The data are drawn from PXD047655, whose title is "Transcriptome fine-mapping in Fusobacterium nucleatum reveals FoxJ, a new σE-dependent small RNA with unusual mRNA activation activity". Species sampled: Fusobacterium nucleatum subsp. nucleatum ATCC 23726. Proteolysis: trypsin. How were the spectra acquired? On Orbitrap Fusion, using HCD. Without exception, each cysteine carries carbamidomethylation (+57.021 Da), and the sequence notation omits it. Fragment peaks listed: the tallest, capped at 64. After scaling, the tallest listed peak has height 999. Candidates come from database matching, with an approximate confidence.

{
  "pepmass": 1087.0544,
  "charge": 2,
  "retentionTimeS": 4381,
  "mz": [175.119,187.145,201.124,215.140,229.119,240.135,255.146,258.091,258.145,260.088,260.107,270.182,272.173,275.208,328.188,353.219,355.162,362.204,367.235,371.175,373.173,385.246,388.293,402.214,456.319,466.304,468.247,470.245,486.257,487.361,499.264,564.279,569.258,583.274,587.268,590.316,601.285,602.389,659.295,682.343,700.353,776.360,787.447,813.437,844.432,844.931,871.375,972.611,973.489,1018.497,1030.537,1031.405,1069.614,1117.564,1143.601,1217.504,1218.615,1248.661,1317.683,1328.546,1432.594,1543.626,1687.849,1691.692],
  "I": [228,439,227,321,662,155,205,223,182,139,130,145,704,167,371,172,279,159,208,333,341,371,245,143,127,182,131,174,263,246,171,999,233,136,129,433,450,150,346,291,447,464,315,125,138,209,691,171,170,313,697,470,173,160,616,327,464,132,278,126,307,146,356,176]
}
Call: VEVASPCLVTVNKPN(deam)YEPR
Match confidence: medium, 70%
Competing matches: VEVASPCIVTVNKPN(deam)YEPR - very low, 25%
Neutral mass: 2172.094 Da
Peak identities for the first candidate: 175.119 (y1+) | 201.124 (a2+) | 229.119 (b2+) | 240.135 (int. VAS-H2O) | 255.146 (y2-NH3+) | 258.145 (int. VAS) | 272.173 (y2+) | 328.188 (b3+) | 371.175 (int. PCL) | 468.247 (b5-H2O+) | 470.245 (int. PCLV) | 486.257 (b5+) | 564.279 (y4+) | 776.360 (y6+) | 844.432 (y14++) | 844.931 (y14++ M+1) | 1018.497 (y8+) | 1117.564 (y9+) | 1218.615 (y10+) | 1317.683 (y11+) | 1687.849 (y14+)